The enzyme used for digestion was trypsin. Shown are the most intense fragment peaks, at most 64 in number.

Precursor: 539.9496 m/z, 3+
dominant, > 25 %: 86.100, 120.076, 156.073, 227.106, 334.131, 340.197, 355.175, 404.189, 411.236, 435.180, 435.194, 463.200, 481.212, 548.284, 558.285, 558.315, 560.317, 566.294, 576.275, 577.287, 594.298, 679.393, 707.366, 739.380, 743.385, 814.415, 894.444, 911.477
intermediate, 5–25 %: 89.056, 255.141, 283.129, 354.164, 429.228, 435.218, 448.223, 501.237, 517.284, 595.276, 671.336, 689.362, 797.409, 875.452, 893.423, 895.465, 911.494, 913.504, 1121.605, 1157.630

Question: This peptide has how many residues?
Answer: 15 residues.

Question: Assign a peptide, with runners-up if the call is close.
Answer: EGFFILPANAFALAH, 0.99

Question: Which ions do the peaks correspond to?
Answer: 340.197 is y3 +LAH | 411.236 is y4 +A | 558.315 is y5 +F | 743.385 is y7 +NA | 814.415 is y8 +A | 911.477 is y9 +P | 481.212 is b4 | 594.298 is b5 +I | 707.366 is b6 +L | 875.452 is b8 +PA | 797.409 is y8-17 | 894.444 is y9-17 | 463.200 is b4-18 | 576.275 is b5-18 | 689.362 is b6-18 | 566.294 is a5

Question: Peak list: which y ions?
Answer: y3, y4, y5, y7, y8 and y9.